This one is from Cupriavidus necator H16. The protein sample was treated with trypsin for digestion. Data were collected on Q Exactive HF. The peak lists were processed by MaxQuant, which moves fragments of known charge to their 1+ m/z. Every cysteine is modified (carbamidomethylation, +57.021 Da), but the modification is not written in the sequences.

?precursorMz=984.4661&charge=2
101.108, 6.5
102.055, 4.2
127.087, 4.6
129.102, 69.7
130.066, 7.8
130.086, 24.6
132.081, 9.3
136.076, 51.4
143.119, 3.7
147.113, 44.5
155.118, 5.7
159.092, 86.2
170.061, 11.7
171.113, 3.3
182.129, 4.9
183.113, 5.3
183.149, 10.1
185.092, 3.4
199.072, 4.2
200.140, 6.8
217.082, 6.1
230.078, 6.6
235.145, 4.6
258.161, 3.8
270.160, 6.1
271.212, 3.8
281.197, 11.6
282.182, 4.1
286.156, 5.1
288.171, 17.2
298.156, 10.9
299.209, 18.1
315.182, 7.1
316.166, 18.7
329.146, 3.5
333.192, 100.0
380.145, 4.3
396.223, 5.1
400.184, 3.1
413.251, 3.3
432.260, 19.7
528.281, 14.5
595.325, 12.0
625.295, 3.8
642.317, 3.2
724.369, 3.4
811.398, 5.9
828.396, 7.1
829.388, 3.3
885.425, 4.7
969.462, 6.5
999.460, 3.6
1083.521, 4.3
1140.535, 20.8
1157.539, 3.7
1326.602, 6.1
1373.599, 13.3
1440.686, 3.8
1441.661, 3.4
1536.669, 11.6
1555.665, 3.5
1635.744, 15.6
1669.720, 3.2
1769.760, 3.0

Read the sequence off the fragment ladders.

With a charge of 2+, the precursor at m/z 984.4661 amounts to 1966.918 Da as a neutral molecule.

We read the y series from the C-terminus, starting from water plus a proton (19.018):
y1 147.113: +128.095 = K
y2 333.192: +186.079 = W
y3 432.260: +99.068 = V
y4 595.325: +163.065 = Y
y5 724.369: +129.044 = E
y6 811.398: +87.029 = S
y8 969.462: +158.064 = a gap that fits A + S, or G + T (order open)
y9 1083.521: +114.059 = N
y10 1140.535: +57.014 = G
y11 1326.602: +186.067 = W
y13 1555.665: +229.063 = a gap that fits D + N (order open)
y14 1669.720: +114.055 = N
The last y ion falls 298.20 short of MH+, which corresponds to a stretch of undetermined residues

Stepping through the b ions from the N-terminus, beginning from a proton (1.007):
b2 200.140: +199.133 = a gap that fits A + K (order open)
b3 299.209: +99.069 = V
b4 413.251: +114.042 = N
b5 528.281: +115.030 = D
b6 642.317: +114.036 = N
b7 828.396: +186.079 = W
b8 885.425: +57.029 = G
b9 999.460: +114.035 = N
b11 1157.539: +158.079 = a gap that fits A + S, or G + T (order open)
b13 1373.599: +216.060 = a gap that fits D + T, or E + S (order open)
b14 1536.669: +163.070 = Y
b15 1635.744: +99.075 = V
Remainder from the last b ion to MH+ minus water: 314.17 = a gap that fits K + W (order open)

What the steps support is <199.133>VNDNWGN<158.079>SEYVWK; they leave the rest open.

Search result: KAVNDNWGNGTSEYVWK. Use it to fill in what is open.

199.133 Da is KA, whose residues add up to 199.132.
158.079 Da is GT, whose residues add up to 158.069.
Peptide mass: 1966.917 Da (calculated).

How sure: 99%
Annotation:
* 101.108 = a1
* 102.055 = immonium E
* 129.102 = y1-H2O
* 130.086 = y1-NH3
* 136.076 = immonium Y
* 143.119 = int AV-CO
* 147.113 = y1
* 159.092 = immonium W
* 171.113 = int AV
* 182.129 = b2-H2O
* 183.113 = b2-NH3
* 199.072 = int SE-H2O
* 200.140 = b2
* 217.082 = int SE
* 230.078 = int ND
* 258.161 = int VW-CO
* 271.212 = a3
* 281.197 = b3-H2O
* 282.182 = b3-NH3
* 286.156 = int VW
* 299.209 = b3
* 315.182 = y2-H2O
* 316.166 = y2-NH3
* 329.146 = int VND
* 333.192 = y2
* 380.145 = int SEY
* 396.223 = b4-NH3
* 400.184 = int AVND
* 413.251 = b4
* 432.260 = y3
* 528.281 = b5
* 595.325 = y4
* 625.295 = b6-NH3
* 642.317 = b6
* 724.369 = y5
* 811.398 = y6
* 828.396 = b7
* 885.425 = b8
* 969.462 = y8
* 999.460 = b9
* 1083.521 = y9
* 1140.535 = y10
* 1157.539 = b11
* 1326.602 = y11
* 1373.599 = b13
* 1536.669 = b14
* 1555.665 = y13
* 1635.744 = b15
* 1669.720 = y14